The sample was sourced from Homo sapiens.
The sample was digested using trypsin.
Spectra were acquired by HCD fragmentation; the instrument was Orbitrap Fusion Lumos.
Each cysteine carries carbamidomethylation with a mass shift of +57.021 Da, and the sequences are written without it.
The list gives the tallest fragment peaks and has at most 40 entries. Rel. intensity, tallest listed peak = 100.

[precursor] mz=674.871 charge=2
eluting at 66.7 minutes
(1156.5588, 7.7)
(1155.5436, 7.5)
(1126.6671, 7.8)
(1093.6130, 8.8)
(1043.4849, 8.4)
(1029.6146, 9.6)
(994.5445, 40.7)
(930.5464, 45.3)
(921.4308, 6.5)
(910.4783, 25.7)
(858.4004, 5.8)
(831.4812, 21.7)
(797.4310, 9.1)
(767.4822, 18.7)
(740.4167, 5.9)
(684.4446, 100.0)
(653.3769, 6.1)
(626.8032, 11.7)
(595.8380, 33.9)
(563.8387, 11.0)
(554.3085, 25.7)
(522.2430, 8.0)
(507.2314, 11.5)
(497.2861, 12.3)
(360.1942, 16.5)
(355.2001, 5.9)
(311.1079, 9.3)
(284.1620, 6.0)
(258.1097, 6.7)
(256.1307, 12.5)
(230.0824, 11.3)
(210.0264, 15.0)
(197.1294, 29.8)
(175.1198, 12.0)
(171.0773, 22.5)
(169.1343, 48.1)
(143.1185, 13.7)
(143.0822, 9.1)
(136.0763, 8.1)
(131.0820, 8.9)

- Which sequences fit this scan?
  SAPVYM[Oxidation]PTVVLR, confident, 99%

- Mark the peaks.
  175.1198: y1; 684.4446: y6; 831.4812: y7; 994.5445: y8; 1093.6130: y9; 595.8380: y10++; 256.1307: b3; 355.2001: b4; 767.4822: y7-CH4SO; 930.5464: y8-CH4SO; 1029.6146: y9-CH4SO; 1126.6671: y10-CH4SO; 563.8387: y10-CH4SO++; 131.0820: a2; 360.1942: internal PVY; 507.2314: internal PVYM[Oxidation]; 136.0763: immonium Y

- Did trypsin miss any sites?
  None.

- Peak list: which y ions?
  y1, y6, y7, y8, y9 and y10.

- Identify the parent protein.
  Interleukin-17D (IL17D, Q8TAD2), residues 133 to 144.

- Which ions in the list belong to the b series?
  b3 and b4.